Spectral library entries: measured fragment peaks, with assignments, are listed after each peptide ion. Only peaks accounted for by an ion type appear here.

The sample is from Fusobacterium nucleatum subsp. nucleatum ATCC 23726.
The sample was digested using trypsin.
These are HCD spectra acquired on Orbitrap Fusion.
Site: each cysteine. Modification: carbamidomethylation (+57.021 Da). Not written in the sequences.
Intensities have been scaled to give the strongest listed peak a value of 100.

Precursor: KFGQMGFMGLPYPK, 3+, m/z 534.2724
244.166: 100 [y2]
504.283: 50 [y4]
674.389: 34 [y6]
796.383: 19 [b7]
233.129: 19 [internal-PY-CO]
649.315: 18 [b6]
805.430: 16 [y7]
226.155: 16 [y2-H2O]
147.113: 12 [y1]
461.252: 10 [b4]
261.124: 10 [internal-PY]
407.230: 8 [y3]
399.204: 8 [internal-MGLP]
252.645: 7 [y4²⁺]
268.166: 7 [internal-GLP]
768.388: 7 [a7]
444.225: 7 [b4-NH3]
136.076: 6 [imm. Y]
984.446: 6 [b9]
333.157: 6 [internal-FGQ]
617.367: 5 [y5]
632.290: 5 [b6-NH3]
189.070: 5 [internal-MG]
336.139: 4 [internal-MGF]
631.303: 4 [b6-H2O]
186.088: 4 [internal-GQ]
211.145: 4 [internal-LP]
183.150: 4 [internal-LP-CO]
779.360: 3 [b7-NH3]
374.151: 3 [internal-GQMG]
952.499: 3 [y8]
Probability: 99%

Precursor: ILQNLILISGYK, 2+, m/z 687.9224
199.181: 100 [a2]
454.230: 95 [y4]
680.399: 86 [y6]
200.140: 79 [internal-NL-CO]
793.483: 62 [y7]
136.076: 58 [imm. Y]
227.176: 52 [b2]
567.315: 48 [y5]
356.193: 40 [internal-LQN]
1020.610: 39 [y9]
129.102: 36 [y1-H2O]
341.219: 34 [internal-NLI]
452.251: 34 [b4-NH3]
243.109: 31 [internal-QN]
147.113: 30 [y1]
367.200: 30 [y3]
228.135: 28 [internal-NL]
469.277: 26 [b4]
565.335: 25 [b5-NH3]
242.150: 24 [internal-LQ]
906.566: 22 [y8]
454.303: 20 [internal-NLIL]
1148.668: 18 [y10]
582.362: 17 [b5]
310.177: 15 [y2]
1131.642: 15 [y10-NH3]
130.086: 14 [y1-NH3]
678.421: 11 [b6-NH3]
355.235: 11 [b3]
340.260: 9 [internal-LIL]
Probability: 99%